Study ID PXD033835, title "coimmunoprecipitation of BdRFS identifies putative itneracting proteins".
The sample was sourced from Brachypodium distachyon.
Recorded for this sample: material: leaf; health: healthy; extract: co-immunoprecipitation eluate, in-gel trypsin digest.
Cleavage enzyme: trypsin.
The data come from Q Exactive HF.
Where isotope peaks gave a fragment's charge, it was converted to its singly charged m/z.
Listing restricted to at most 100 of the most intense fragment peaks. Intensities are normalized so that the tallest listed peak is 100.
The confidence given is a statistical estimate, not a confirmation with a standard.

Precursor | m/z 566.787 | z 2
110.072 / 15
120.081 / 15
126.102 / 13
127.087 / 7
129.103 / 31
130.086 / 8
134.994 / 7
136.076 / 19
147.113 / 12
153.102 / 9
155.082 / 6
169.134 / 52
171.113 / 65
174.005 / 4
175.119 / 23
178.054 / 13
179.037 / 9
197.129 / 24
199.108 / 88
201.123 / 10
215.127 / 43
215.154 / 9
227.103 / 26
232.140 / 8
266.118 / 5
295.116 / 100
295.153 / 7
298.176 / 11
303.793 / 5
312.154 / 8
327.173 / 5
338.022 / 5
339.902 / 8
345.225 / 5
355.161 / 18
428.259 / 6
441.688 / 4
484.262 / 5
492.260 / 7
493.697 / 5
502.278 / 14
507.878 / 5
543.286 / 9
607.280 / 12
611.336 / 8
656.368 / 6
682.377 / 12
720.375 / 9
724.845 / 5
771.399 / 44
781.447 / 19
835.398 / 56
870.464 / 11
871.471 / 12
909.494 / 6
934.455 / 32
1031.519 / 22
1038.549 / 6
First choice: TPVS(fo)LDM(ox)LGR - highly likely
Modifications: formylation on S4 and oxidation on M7
Theoretical neutral mass: 1131.5594 Da
Matched intensity: 39%
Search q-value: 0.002
Measured neutral mass: 1131.559 Da
Residues whose order the peaks leave open: L5-D6
Annotated peaks:
a2 171.11
y1 175.12
b2 199.11
y2 232.14
b3 298.18
int PVS(fo) 312.15
y3 345.23
y4-CH4SO 428.26
y4 492.26
y5-CH4SO 543.29
y6-CH4SO 656.37
y6 720.38
y7-CH4SO 771.40
y7 835.40
y8-CH4SO 870.46
y8-CH4SO+i 871.47
y9 1031.52